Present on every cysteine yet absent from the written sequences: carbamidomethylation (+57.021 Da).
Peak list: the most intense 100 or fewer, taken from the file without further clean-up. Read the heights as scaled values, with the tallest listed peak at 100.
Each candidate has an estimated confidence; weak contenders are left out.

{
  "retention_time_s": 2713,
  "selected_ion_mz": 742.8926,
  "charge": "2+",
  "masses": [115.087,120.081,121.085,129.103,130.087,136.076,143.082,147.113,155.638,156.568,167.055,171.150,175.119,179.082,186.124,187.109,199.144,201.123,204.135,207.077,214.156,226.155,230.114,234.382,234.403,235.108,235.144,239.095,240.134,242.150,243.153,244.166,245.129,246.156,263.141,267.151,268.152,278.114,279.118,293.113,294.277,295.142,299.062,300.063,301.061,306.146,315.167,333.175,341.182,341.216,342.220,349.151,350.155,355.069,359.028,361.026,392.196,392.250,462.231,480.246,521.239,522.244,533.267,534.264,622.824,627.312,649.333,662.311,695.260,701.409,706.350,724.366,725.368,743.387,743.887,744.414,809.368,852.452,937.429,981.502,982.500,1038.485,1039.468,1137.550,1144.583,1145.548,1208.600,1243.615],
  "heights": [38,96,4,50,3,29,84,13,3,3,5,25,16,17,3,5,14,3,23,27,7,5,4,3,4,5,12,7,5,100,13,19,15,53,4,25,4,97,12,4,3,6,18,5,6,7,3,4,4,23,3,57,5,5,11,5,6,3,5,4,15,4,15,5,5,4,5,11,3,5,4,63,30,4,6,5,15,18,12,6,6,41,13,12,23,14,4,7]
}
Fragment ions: {"147.113": "y1+ +K", "204.135": "y2+ +G", "333.175": "y3+ +E", "480.246": "y4+ +F", "627.312": "y5+ +F", "724.366": "y6+ +P", "852.452": "y7+ +K", "981.502": "y8+ +E", "143.082": "b1+ +(carb)-V", "242.150": "b2+ +V", "341.216": "b3+ +V", "129.103": "y1-H2O+", "130.087": "y1-NH3+", "186.124": "y2-H2O+", "187.109": "y2-NH3+", "315.167": "y3-H2O+", "462.231": "y4-H2O+", "706.350": "y6-H2O+", "115.087": "a1+", "214.156": "a2+", "171.150": "internal VV-CO", "199.144": "internal VV", "226.155": "internal KP", "235.144": "internal VY-CO", "245.129": "internal PF", "263.141": "internal VY", "267.151": "internal FF-CO", "293.113": "internal YE", "295.142": "internal FF", "392.196": "internal PFF", "521.239": "internal PFFE", "120.081": "imm(F)", "136.076": "imm(Y)", "121.085": "imm(F) iso1", "243.153": "b2+ iso1", "268.152": "internal FF-CO iso1", "342.220": "b3+ iso1", "522.244": "internal PFFE iso1", "725.368": "y6+ iso1", "982.500": "y8+ iso1"}
Match: (carb)-VVVYEKPFFEGK
Confidence: 99%
Modifications: carbamylation on the N-terminus
Precursor error: -0.3 ppm
Matched intensity: 56%
Bond coverage: 11 of 11
From protein: Beta/gamma crystallin domain-containing protein 1 (CRYBG1, Q9Y4K1)
Residues: 1628-1639
Precursor neutral mass: 1483.771 Da
Residues the ladder does not order: none

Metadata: The origin of the sample is Homo sapiens. Proteolysis: trypsin. Fragmentation technique: HCD.